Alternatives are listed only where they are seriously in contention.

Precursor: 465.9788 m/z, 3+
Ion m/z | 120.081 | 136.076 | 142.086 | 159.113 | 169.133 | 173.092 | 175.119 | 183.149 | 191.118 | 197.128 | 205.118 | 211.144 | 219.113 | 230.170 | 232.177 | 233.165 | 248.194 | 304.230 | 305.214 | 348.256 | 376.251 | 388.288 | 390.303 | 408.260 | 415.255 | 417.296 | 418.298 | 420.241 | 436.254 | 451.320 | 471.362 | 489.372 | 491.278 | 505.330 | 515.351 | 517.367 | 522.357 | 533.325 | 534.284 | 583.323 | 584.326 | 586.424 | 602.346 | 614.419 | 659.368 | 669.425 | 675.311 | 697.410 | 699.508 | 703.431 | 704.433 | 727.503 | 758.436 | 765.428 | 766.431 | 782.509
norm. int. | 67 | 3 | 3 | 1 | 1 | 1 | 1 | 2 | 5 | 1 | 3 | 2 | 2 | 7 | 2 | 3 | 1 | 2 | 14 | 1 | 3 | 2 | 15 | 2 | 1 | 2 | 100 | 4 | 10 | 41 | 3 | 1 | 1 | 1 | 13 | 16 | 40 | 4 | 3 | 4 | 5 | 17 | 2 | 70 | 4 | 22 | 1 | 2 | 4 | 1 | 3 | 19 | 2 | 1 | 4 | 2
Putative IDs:
1) [+304.2071]-LPVIFAK[+304.2071] | 99%
Molecular formula: C56[13C]14H116N10[15N]4O14; Precursor error: -0.1 ppm; Cleavages seen: 6 of 6; Source protein: EH domain-containing protein 2 (Ehd2, Q8BH64); Measured neutral mass: 1394.915 Da; Order not fixed by the main ion series: none
Peak labels:
y1	451.32
y2	522.36
y3	669.43
y4	782.51
b1	418.30
b2	515.35
b3	614.42
b4	727.50
y2-17	505.33
a1	390.30
a3	586.42
a4	699.51
internal PV-28	169.13
internal FA-28	191.12
internal PV	197.13
internal FA	219.11
imm(F)	120.08
whole tag	305.21

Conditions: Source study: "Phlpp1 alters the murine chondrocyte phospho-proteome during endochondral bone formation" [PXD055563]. The sample was prepared from Mus musculus. Experimental condition: material: chondrocytes; extract: total protein (unenriched); fraction: 05. Proteins were subjected to digestion with trypsin. Data were collected on Orbitrap Fusion Lumos.